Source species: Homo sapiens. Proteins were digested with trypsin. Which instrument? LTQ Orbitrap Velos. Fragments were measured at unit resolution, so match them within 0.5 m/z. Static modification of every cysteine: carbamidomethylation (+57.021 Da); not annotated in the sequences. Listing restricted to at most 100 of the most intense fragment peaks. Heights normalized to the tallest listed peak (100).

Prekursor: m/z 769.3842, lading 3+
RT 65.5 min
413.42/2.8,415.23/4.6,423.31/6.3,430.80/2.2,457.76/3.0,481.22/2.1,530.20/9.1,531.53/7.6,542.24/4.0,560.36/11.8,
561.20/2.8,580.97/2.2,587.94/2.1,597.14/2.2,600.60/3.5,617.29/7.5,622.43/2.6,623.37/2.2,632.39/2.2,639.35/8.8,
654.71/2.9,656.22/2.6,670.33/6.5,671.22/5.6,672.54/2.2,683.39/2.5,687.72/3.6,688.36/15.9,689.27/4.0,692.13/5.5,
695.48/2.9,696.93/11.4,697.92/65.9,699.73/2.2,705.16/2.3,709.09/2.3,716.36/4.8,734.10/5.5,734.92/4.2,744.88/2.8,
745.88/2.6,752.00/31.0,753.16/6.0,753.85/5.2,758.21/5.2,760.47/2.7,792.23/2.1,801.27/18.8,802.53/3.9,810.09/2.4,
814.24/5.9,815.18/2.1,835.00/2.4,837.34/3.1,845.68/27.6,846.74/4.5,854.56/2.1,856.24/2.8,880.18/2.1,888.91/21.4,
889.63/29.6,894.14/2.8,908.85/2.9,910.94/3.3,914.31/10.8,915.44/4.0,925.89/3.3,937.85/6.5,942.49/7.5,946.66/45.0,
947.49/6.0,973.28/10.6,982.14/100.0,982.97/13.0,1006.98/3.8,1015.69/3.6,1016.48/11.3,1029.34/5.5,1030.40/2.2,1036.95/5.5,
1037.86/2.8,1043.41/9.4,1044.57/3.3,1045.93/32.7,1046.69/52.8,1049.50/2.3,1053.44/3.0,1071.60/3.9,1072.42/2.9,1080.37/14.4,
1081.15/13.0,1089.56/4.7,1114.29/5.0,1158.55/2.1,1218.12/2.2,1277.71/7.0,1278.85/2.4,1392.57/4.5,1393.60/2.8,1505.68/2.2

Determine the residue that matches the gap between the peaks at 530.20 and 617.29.
A difference of 87.09 is observed; it matches serine (S), residue mass 87.03.

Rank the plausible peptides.
SQKADSPSIDYAELLQHFEK (99%)

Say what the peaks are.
[(415.23, "b4"), (530.20, "b5"), (560.36, "y4"), (561.20, "y4 isotope"), (617.29, "b6"), (639.35, "y10^2+"), (696.93, "y11^2+ or b13^2+"), (697.92, "y18^3+"), (801.27, "y6 or b8"), (845.68, "y14^2+"), (888.91, "y15^2+"), (914.31, "b9 or y7"), (946.66, "y16^2+"), (973.28, "y17-H2O^2+ or y17-NH3^2+"), (982.14, "y17^2+"), (1016.48, "b18^2+"), (1029.34, "b10"), (1030.40, "b10 isotope"), (1043.41, "y8"), (1044.57, "y8 isotope"), (1045.93, "y18^2+"), (1080.37, "b19^2+"), (1277.71, "y10"), (1278.85, "y10 isotope")]

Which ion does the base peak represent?
m/z 982.14 is y17^2+: the last 17 residues (ADSPSIDYAELLQHFEK), charge 2+.

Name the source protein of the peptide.
Protein VAC14 homolog (VAC14, Q08AM6), residues 738 to 757.

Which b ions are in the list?
b4, b5, b6, b10, b18 and b19.

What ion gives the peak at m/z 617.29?
The peak at m/z 617.29 is the ion b6, which here means the first 6 residues (SQKADS), charge 1+.